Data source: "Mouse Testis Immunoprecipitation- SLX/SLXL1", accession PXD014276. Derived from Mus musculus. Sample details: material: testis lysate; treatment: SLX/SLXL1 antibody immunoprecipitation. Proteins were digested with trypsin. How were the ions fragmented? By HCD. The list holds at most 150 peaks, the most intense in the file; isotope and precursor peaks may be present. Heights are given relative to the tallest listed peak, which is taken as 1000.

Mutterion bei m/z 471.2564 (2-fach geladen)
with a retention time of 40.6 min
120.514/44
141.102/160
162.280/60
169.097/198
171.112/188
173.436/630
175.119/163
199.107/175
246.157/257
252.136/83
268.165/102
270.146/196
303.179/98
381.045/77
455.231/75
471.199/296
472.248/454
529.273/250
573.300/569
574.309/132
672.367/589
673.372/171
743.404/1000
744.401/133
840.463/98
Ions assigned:
- y1 +R, 175.12
- y2 +A, 246.16
- y5 +TPE, 573.30
- y6 +V, 672.37
- y7 +A, 743.40
- y8 +P, 840.46
- b2 +TP, 199.11
- b3 +A, 270.15
- b3-H2O, 252.14
- a2, 171.11
- internal-PA-CO, 141.10
- internal-PA, 169.10
- internal-PAV, 268.17
- y6 isotope, 673.37
- y7 isotope, 744.40
Possible peptides: {"TPAVTPEAR": 0.99}
Calculated mass: 940.4978 Da; Protein: THO complex subunit 2 (Thoc2l, E9Q5E2); Position in protein: 1284-1292; Protein's organism: Mus musculus; Measured neutral mass: 940.498 Da